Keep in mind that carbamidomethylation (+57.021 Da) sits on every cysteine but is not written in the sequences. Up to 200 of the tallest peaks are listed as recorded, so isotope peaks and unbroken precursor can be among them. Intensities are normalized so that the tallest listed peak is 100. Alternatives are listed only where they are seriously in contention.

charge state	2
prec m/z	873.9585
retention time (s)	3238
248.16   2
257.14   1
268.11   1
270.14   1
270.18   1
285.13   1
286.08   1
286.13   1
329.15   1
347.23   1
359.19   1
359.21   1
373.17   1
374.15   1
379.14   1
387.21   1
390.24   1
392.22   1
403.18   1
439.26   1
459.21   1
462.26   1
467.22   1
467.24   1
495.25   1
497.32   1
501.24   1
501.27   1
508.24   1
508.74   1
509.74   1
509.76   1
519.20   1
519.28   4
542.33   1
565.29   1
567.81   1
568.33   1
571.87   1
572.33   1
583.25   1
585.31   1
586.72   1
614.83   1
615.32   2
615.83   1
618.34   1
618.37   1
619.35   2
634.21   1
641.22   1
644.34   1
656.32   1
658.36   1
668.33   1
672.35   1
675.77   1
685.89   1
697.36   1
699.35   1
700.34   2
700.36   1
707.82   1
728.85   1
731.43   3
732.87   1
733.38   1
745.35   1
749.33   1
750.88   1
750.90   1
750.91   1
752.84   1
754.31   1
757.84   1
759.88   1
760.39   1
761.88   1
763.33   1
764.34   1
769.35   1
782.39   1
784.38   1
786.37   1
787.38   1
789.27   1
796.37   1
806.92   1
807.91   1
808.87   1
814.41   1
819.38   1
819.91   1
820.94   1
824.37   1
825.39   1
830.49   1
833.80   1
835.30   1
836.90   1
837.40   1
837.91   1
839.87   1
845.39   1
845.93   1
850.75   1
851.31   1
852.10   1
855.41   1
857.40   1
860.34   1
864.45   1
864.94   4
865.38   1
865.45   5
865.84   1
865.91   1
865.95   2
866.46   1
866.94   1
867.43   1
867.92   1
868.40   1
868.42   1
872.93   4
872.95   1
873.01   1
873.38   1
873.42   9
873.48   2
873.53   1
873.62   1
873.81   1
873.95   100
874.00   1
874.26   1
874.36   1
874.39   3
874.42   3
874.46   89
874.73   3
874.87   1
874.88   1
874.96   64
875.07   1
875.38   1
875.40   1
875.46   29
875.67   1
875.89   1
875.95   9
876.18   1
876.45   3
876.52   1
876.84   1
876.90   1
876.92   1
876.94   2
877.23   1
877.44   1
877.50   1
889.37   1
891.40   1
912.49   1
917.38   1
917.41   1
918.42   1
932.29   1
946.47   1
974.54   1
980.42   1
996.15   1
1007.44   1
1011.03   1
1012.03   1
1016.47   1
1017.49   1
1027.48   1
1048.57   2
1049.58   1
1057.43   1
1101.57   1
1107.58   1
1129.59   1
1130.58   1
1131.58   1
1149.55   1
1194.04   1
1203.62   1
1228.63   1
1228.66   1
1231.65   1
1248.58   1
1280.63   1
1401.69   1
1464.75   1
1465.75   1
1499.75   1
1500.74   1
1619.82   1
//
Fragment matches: 248.16 y2 | 347.23 y3 | 462.26 y4 | 519.28 y5 | 618.34 y6 | 731.43 y7 | 830.49 y8 | 1048.57 y10 | 760.39 y14++ | 699.35 b6 | 786.37 b7 | 917.41 b8 | 459.21 b8++ | 1016.47 b9 | 508.74 b9++ | 1129.59 b10 | 565.29 b10++ | 1228.63 b11 | 614.83 b11++ | 1499.75 b14 | 501.27 y5-H2O | 769.35 b7-NH3 | 1101.57 a10 | 864.94 prec-H2O++ | 865.45 prec-NH3++ | 873.95 prec++ | 270.18 internal LVG | 787.38 b7 M+1 | 865.95 prec-NH3++ M+1 | 866.46 prec-NH3++ M+2 | 918.42 b8 M+1 | 1049.58 y10 M+1 | 1130.58 b10 M+1 | 1131.58 b10 M+2
Candidate: RANEIDSMVLVGDVTK (0.99)
Share of listed intensity explained: 31%; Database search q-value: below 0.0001; Residues the ladder does not order: R1-A2, N3-D6, T15-K16

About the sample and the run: Sample: Adineta vaga. Sample conditions: material: whole animal soluble protein extract. Protein digestion was performed with trypsin. What were the spectra measured on? timsTOF Pro.